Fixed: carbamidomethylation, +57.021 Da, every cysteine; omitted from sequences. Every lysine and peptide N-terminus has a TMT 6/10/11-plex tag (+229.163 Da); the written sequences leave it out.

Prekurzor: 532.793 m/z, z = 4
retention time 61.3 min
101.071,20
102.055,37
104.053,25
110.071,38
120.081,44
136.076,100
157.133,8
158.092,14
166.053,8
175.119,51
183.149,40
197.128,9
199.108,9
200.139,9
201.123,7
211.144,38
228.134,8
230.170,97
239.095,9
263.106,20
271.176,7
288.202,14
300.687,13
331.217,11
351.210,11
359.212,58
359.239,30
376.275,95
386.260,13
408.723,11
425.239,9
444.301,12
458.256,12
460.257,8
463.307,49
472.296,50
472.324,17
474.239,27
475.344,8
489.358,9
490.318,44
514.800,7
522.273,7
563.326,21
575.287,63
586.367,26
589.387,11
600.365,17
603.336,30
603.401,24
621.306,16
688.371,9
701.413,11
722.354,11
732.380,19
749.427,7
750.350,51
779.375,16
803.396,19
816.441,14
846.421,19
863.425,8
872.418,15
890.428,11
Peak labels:
376.28,y1 +K
463.31,y2 +S
600.37,y3 +H
300.69,y3(2+)
701.41,y4 +T
351.21,y4(2+)
816.44,y5 +D
408.72,y5(2+)
458.26,y6(2+) +V
514.80,y7(2+) +L
563.33,y8(2+) +P
359.21,b1 +E
460.26,b2 +T
575.29,b3 +N(+0.98)
688.37,b4 +L
803.40,b5 +D
890.43,b6 +S
872.42,b6-H2O
331.22,a1
425.24,int(PLVD)
102.06,immonium E
110.07,immonium H
230.17,tag ion
Assignment: ETN(+0.98)LDSLPLVDTHSK
P(correct): 99%
Monoisotopic mass: 2127.1465 Da; Bond coverage: 14 of 14; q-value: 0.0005; From protein: Vimentin (VIM, P08670); Position in protein: 425-439; Species: Homo sapiens; Residues the ladder does not order: none

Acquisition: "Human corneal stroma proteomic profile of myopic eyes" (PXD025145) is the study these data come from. Organism: Homo sapiens. Sample details: run type: fraction series; material: corneal stroma tissue (surgical lenticule); clinical group: myopia; tmt channels: low myopia (3 pools) and high myopia (3 pools); fraction: fraction 5. The protease used was trypsin. Instrument and fragmentation method: Q Exactive, HCD.